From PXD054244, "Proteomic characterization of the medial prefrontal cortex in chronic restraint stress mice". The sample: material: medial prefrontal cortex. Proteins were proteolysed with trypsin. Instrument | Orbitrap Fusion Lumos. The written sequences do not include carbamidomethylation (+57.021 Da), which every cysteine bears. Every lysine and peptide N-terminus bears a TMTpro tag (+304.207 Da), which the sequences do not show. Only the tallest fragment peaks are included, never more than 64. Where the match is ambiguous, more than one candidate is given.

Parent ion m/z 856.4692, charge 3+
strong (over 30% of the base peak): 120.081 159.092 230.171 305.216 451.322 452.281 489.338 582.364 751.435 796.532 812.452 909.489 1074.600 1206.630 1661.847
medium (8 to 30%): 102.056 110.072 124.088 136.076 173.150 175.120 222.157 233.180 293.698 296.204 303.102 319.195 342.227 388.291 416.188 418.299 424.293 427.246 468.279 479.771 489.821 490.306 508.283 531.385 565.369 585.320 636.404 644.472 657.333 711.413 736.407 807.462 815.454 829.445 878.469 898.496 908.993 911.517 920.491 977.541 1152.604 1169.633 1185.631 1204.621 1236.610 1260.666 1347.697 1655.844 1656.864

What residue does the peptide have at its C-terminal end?
The residue is lysine (K).

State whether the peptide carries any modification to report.
No, there is none to report.

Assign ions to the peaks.
451.322 [y1 +K], 582.364 [y2 +M], 711.413 [y3 +E], 812.452 [y4 +T], 911.517 [y5 +V], 908.993 [y12++], 452.281 [b1 +F], 565.369 [b2 +L], 636.404 [b3 +A], 751.435 [b4 +D], 898.496 [b5 +F], 1169.633 [b7 +RD], 585.320 [b7++], 1656.864 [b11], 878.469 [b12++ +V], 1152.604 [b7-NH3], 920.491 [b13-NH3++], 424.293 [a1], 102.056 [imm(E)], 120.081 [imm(F)], 159.092 [imm(W)], 305.216 [intact tag], 909.489 [y12++ M+1]

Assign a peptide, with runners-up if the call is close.
FLADFRDLTSWVTEMK
Probability correct: 0.99
Close rivals: none in contention
Likely also present: LAPPLVTLLSGEPEVQYVALR [z=3] - 175.120 [y1], 489.338 [b2], 796.532 [b5], 977.541 [y8], 1074.600 [y9], 1260.666 [y11], 1347.697 [y12]